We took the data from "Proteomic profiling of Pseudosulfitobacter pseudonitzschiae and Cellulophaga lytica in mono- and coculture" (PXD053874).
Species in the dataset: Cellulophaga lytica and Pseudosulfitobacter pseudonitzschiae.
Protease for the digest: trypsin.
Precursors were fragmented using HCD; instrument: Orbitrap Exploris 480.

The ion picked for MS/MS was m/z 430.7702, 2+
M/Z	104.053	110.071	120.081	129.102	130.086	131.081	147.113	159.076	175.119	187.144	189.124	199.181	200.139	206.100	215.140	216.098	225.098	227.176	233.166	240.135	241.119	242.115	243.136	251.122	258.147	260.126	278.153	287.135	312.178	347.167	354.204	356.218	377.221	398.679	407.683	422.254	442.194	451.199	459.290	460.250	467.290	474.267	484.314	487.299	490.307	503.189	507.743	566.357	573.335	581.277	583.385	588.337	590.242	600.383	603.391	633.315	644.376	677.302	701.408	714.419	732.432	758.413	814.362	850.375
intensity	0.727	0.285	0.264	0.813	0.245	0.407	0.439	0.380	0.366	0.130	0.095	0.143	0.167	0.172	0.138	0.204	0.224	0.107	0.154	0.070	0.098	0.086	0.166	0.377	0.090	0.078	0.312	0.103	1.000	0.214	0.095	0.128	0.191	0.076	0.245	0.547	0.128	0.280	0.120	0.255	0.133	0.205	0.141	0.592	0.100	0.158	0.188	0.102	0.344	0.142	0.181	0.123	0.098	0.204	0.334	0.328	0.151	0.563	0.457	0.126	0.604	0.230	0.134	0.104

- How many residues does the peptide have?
  Its length is 7 residues.

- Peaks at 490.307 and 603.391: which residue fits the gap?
  The gap comes to 113.084. The residue that fits is leucine or isoleucine (L/I), residue mass 113.084.

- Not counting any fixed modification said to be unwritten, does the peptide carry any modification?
  No, nothing to report.

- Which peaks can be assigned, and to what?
  m/z 104.053: Imm-M
m/z 129.102: y1-18
m/z 130.086: y1-17
m/z 147.113: y1
m/z 240.135: b2-18
m/z 241.119: b2-17
m/z 258.147: b2
m/z 278.153: y2
m/z 354.204: b3-17
m/z 356.218: internal-ELI
m/z 377.221: y3
m/z 422.254: precursor-17^2
m/z 467.290: b4-17
m/z 484.314: b4
m/z 490.307: y4
m/z 566.357: b5-17
m/z 583.385: b5
m/z 603.391: y5
m/z 714.419: b6
m/z 732.432: y6

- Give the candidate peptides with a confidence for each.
  1. KELIVMK | very strong, 99%
Likely also present: TGGALLGDR, 2+, precursor 430.24. Ions: b2 159.076, y1 175.119, b3 216.098, b4 287.135, y3 347.167, y4 460.250, y5 573.335, y6 644.376, y8 758.413